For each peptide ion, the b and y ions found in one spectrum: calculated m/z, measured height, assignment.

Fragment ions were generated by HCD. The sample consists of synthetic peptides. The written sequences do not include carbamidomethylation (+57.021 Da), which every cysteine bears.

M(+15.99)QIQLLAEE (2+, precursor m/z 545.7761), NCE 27
148.060	999	y1
277.103	247	y2
348.140	218	y3
389.185	170	b3
461.224	89	y4
517.244	170	b4
630.328	559	b5
743.412	400	b6
814.449	232	b7
815.451	154	y7
943.492	134	b8
943.509	134	y8

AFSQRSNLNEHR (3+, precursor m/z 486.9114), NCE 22
156.593	5	y2^2
175.119	11	y1
219.113	116	b2
278.135	10	y4^2
306.145	5	b3
312.178	22	y2
334.677	5	y5^2
396.193	16	b7^2
441.220	29	y3
452.735	20	b8^2
509.757	4	b9^2
513.265	24	y8^2
555.263	68	y4
574.278	4	b10^2
577.295	61	y9^2
620.811	999	y10^2
642.808	5	b11^2
668.347	12	y5
694.345	81	y11^2
791.379	21	b7
904.464	4	b8

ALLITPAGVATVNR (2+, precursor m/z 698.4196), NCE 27
175.119	9	y1
185.128	166	b2
289.162	9	y2
298.213	365	b3
388.230	7	y3
411.297	82	b4
442.751	165	y9^2
489.278	20	y4
493.275	121	y10^2
512.344	124	b5
549.817	2	y11^2
560.315	48	y5
606.359	13	y12^2
609.397	3	b6
659.383	17	y6
680.434	3	b7
716.405	62	y7
787.442	36	y8
884.495	999	y9
985.543	534	y10
1098.627	165	y11
1211.711	37	y12

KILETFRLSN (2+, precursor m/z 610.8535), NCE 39
133.061	87	y1
220.093	13	y2
242.186	134	b2
355.270	50	b3
444.769	16	b7^2
489.278	45	y4
636.346	105	y5
732.429	26	b6
737.394	348	y6
866.437	403	y7
979.521	999	y8
1092.605	336	y9

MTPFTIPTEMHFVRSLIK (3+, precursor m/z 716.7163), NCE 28
147.113	75	y1
233.095	181	b2
260.197	21	y2
500.309	15	y8^2
565.829	47	y9^2
729.400	999	y12^2
785.942	155	y13^2
836.466	649	y14^2
910.000	311	y15^2
958.527	660	y16^2
1009.051	21	y17^2
1457.793	71	y12

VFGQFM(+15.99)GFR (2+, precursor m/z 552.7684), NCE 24
175.119	33	y1
247.144	383	b2
304.166	53	b3
322.187	12	y2
337.160	10	y5^2
379.209	78	y3
401.189	26	y6^2
429.700	88	y7^2
432.224	49	b4
503.234	443	y8^2
526.244	83	y4
579.293	15	b5
673.313	263	y5
726.328	12	b6
783.349	4	b7
801.371	75	y6
858.393	999	y7
930.418	7	b8
1005.461	114	y8

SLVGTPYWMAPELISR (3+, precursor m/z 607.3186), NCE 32
175.119	94	y1
201.123	131	b2
262.151	61	y2
300.192	18	b3
357.711	579	y6^2
375.235	90	y3
393.229	20	y7^2
488.319	273	y4
555.314	12	b6
617.362	234	y5
714.414	999	y6
718.377	34	b7
785.452	221	y7
916.492	90	y8
1102.571	49	y9

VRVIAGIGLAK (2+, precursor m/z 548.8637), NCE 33
147.113	547	y1
218.150	582	y2
256.177	44	b2
331.234	56	y3
383.750	118	b8^2
388.255	207	y4
468.329	41	b4
558.361	39	y6
596.388	199	b6
629.398	46	y7
709.472	210	b7
742.482	46	y8
766.493	999	b8
841.551	64	y9
879.577	641	b9
950.615	439	b10

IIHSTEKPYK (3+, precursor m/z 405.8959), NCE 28
147.113	289	y1
227.175	97	b2
364.234	79	b3
407.229	303	y3
426.727	103	y7^2
495.256	999	y8^2
535.324	87	y4
551.798	219	y9^2
852.446	130	y7

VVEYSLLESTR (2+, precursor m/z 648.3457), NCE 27
175.119	22	y1
199.144	636	b2
276.167	31	y2
303.166	4	y5^2
328.187	288	b3
359.708	5	y6^2
363.199	158	y3
403.224	8	y7^2
484.756	20	y8^2
491.250	38	b4
492.241	308	y4
549.277	20	y9^2
578.282	28	b5
598.812	21	y10^2
605.325	387	y5
691.366	27	b6
718.409	213	y6
804.450	11	b7
805.441	558	y7
933.493	4	b8
968.505	537	y8
1097.547	999	y9
1196.616	70	y10

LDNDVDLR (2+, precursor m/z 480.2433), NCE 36
175.119	167	y1
229.118	138	b2
288.203	999	y2
343.161	9	b3
403.230	137	y3
458.188	17	b4
502.298	170	y4
557.257	3	b5
617.325	93	y5
672.284	2	b6
731.368	282	y6
785.368	2	b7
846.395	275	y7

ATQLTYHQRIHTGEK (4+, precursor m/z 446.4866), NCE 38
147.113	706	y1
173.092	361	b2
276.155	116	y2
286.145	28	y5^2
333.177	448	y3
369.200	113	y9^3
420.738	62	y7^2
423.555	95	y10^3
434.225	686	y4
457.237	130	y11^3
472.235	55	b8^2
484.767	276	y8^2
494.932	55	y12^3
553.297	999	y9^2
571.283	270	y5
634.828	478	y10^2
675.357	25	b11^2
678.346	67	b6
684.367	122	y6
685.352	631	y11^2
741.894	200	y12^2
840.469	196	y7
968.527	233	y8
1105.586	130	y9
1268.649	35	y10

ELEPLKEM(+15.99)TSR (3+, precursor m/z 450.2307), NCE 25
175.119	7	y1
182.103	1	y3^2
243.134	49	b2
255.621	3	y4^2
262.151	12	y2
320.142	13	y5^2
363.199	24	y3
372.177	7	b3
384.189	140	y6^2
440.731	92	y7^2
489.258	999	y8^2
510.234	16	y4
544.271	1	b9^2
553.779	95	y9^2
610.321	10	y10^2
639.277	41	y5
767.372	41	y6
880.456	10	y7

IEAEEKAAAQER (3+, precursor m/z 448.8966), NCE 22
175.119	4	y1
243.134	223	b2
252.132	4	y4^2
287.651	3	y5^2
304.162	3	y2
314.171	15	b3
386.198	9	b7^2
387.217	16	y7^2
432.220	16	y3
451.738	51	y8^2
503.257	35	y4
516.259	49	y9^2
551.778	999	y10^2
574.294	38	y5
616.299	513	y11^2
645.331	43	y6
773.426	7	y7
902.469	5	y8